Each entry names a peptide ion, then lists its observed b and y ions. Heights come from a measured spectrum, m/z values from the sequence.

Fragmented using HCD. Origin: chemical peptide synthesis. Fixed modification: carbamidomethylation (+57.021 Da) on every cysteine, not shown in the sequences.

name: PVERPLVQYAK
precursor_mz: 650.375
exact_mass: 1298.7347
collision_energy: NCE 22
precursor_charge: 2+
data:
- [147.113, 6479, "y_1+"]
- [218.150, 6128, "y_2+"]
- [326.171, 908, "b_3+"]
- [381.213, 4778, "y_3+"]
- [460.272, 6768, "b_8++"]
- [482.272, 2358, "b_4+"]
- [509.272, 1749, "y_4+"]
- [541.803, 9966, "b_9++"]
- [577.322, 7700, "b_10++"]
- [608.340, 1141, "y_5+"]
- [791.477, 4963, "b_7+"]
- [818.477, 1476, "y_7+"]
- [919.536, 8867, "b_8+"]
- [1082.599, 7280, "b_9+"]
- [1153.636, 10000, "b_10+"]

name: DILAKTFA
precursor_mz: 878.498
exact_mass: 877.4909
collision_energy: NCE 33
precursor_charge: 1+
data:
- [229.118, 8101, "b_2+"]
- [237.123, 364, "y_2+"]
- [338.171, 387, "y_3+"]
- [342.202, 10000, "b_3+"]
- [413.239, 3130, "b_4+"]
- [466.266, 2568, "y_4+"]
- [537.303, 966, "y_5+"]
- [541.334, 466, "b_5+"]
- [642.382, 2769, "b_6+"]
- [650.387, 311, "y_6+"]
- [763.471, 44, "y_7+"]
- [789.451, 275, "b_7+"]

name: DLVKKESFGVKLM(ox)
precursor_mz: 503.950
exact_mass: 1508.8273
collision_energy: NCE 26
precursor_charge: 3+
data:
- [166.053, 1266, "y_1+"]
- [229.118, 4236, "b_2+"]
- [279.137, 624, "y_2+"]
- [328.187, 803, "b_3+"]
- [355.699, 897, "y_6++"]
- [357.213, 446, "b_6++"]
- [399.215, 176, "y_7++"]
- [400.729, 620, "b_7++"]
- [407.232, 1069, "y_3+"]
- [474.263, 767, "b_8++"]
- [506.301, 1140, "y_4+"]
- [527.784, 1261, "y_9++"]
- [552.308, 208, "b_10++"]
- [563.322, 6343, "y_5+"]
- [591.831, 5801, "y_10++"]
- [616.356, 636, "b_11++"]
- [641.365, 10000, "y_11++"]
- [672.898, 1089, "b_12++"]
- [697.907, 194, "y_12++"]
- [710.391, 1293, "y_6+"]
- [713.419, 576, "b_6+"]
- [797.423, 567, "y_7+"]
- [800.451, 224, "b_7+"]
- [926.465, 424, "y_8+"]

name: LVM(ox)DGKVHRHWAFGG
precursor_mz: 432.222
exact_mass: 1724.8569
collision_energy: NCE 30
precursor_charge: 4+
data:
- [133.061, 10000, "y_2+"]
- [213.160, 3784, "b_2+"]
- [280.129, 2825, "y_3+"]
- [360.195, 1036, "b_3+"]
- [397.213, 2462, "b_10+++"]
- [459.240, 1089, "b_11+++"]
- [482.919, 3342, "b_12+++"]
- [484.236, 632, "y_8++"]
- [505.242, 1299, "y_13+++"]
- [533.770, 930, "y_9++"]
- [538.265, 4316, "y_14+++"]
- [595.317, 2073, "b_10++"]
- [626.328, 994, "y_11++"]
- [683.842, 3555, "y_12++"]
- [688.356, 2152, "b_11++"]
- [723.875, 2158, "b_12++"]
- [757.359, 3220, "y_13++"]

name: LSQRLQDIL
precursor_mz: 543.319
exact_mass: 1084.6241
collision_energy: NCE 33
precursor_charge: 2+
data:
- [132.102, 1666, "y_1+"]
- [201.123, 2057, "b_2+"]
- [245.186, 735, "y_2+"]
- [421.230, 1913, "b_7++"]
- [485.283, 523, "b_4+"]
- [598.367, 370, "b_5+"]
- [726.426, 1477, "b_6+"]
- [841.453, 10000, "b_7+"]
- [885.515, 648, "y_7+"]
- [954.537, 1235, "b_8+"]
- [972.547, 1199, "y_8+"]

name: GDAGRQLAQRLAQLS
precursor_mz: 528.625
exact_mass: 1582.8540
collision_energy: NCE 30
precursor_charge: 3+
data:
- [106.050, 1042, "y_1+"]
- [173.056, 237, "b_2+"]
- [219.134, 625, "y_2+"]
- [244.093, 63, "b_3+"]
- [347.193, 45, "y_3+"]
- [349.683, 159, "b_7++"]
- [385.201, 152, "b_8++"]
- [449.230, 30, "b_9++"]
- [527.281, 299, "b_10++"]
- [585.274, 127, "b_6+"]
- [619.342, 2274, "b_12++"]
- [670.891, 170, "y_12++"]
- [683.371, 10000, "b_13++"]
- [687.415, 59, "y_6+"]
- [698.358, 183, "b_7+"]
- [706.410, 454, "y_13++"]
- [739.913, 2249, "b_14++"]
- [769.395, 68, "b_8+"]
- [815.473, 214, "y_7+"]
- [886.510, 82, "y_8+"]

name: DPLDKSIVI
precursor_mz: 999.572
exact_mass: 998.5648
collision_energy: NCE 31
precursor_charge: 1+
data:
- [213.087, 1820, "b_2+"]
- [326.171, 5435, "b_3+"]
- [441.198, 10000, "b_4+"]
- [559.381, 1758, "y_5+"]
- [569.293, 5156, "b_5+"]
- [656.325, 9438, "b_6+"]
- [674.408, 1022, "y_6+"]
- [769.409, 4600, "b_7+"]
- [868.477, 5669, "b_8+"]
- [884.545, 2355, "y_8+"]

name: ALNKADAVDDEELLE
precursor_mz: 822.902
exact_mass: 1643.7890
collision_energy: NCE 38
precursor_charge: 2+
data:
- [148.060, 7402, "y_1+"]
- [185.128, 4285, "b_2+"]
- [261.145, 10000, "y_2+"]
- [299.171, 2311, "b_3+"]
- [392.222, 351, "b_8++"]
- [427.266, 2815, "b_4+"]
- [449.735, 757, "b_9++"]
- [498.303, 4663, "b_5+"]
- [507.249, 1202, "b_10++"]
- [571.770, 362, "b_11++"]
- [613.330, 6123, "b_6+"]
- [684.367, 5776, "b_7+"]
- [783.436, 5371, "b_8+"]
- [898.463, 3047, "b_9+"]
- [1013.490, 4763, "b_10+"]
- [1142.532, 2227, "b_11+"]
- [1271.575, 3083, "b_12+"]
- [1384.659, 357, "b_13+"]

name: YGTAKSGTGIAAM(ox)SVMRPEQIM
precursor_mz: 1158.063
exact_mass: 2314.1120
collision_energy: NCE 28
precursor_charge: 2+
data:
- [322.140, 3203, "b_3+"]
- [393.177, 3508, "b_4+"]
- [521.272, 3206, "b_5+"]
- [608.304, 4194, "b_6+"]
- [617.296, 1622, "y_5+"]
- [665.325, 1445, "b_7+"]
- [766.373, 1891, "b_8+"]
- [773.397, 2849, "y_6+"]
- [936.479, 4922, "b_10+"]
- [961.978, 4729, "y_18++"]
- [962.966, 2096, "b_19++"]
- [1007.516, 2983, "b_11+"]
- [1026.996, 3313, "b_20++"]
- [1078.553, 2228, "b_12+"]
- [1083.538, 10000, "b_21++"]
- [1308.611, 4480, "y_11+"]
- [1379.648, 3784, "y_12+"]
- [1549.754, 2032, "y_14+"]
- [1707.823, 2180, "y_16+"]
- [1794.855, 3950, "y_17+"]

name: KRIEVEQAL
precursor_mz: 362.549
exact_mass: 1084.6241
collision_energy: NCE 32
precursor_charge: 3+
data:
- [132.102, 10000, "y_1+"]
- [203.139, 1132, "y_2+"]
- [264.169, 751, "b_4++"]
- [285.203, 624, "b_2+"]
- [313.703, 1965, "b_5++"]
- [378.224, 2612, "b_6++"]
- [442.253, 1104, "b_7++"]
- [527.330, 5391, "b_4+"]
- [626.398, 3499, "b_5+"]
- [755.441, 5767, "b_6+"]
- [883.500, 1409, "b_7+"]

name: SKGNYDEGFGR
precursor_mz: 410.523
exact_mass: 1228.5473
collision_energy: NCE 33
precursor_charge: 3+
data:
- [137.081, 518, "b_3++"]
- [175.119, 3413, "y_1+"]
- [190.108, 536, "y_3++"]
- [216.134, 1473, "b_2+"]
- [218.619, 154, "y_4++"]
- [232.140, 6904, "y_2+"]
- [273.156, 258, "b_3+"]
- [283.140, 552, "y_5++"]
- [333.148, 172, "b_6++"]
- [379.209, 3325, "y_3+"]
- [387.199, 2404, "b_4+"]
- [436.230, 10000, "y_4+"]
- [550.262, 926, "b_5+"]
- [565.273, 4116, "y_5+"]
- [665.289, 1609, "b_6+"]
- [680.300, 902, "y_6+"]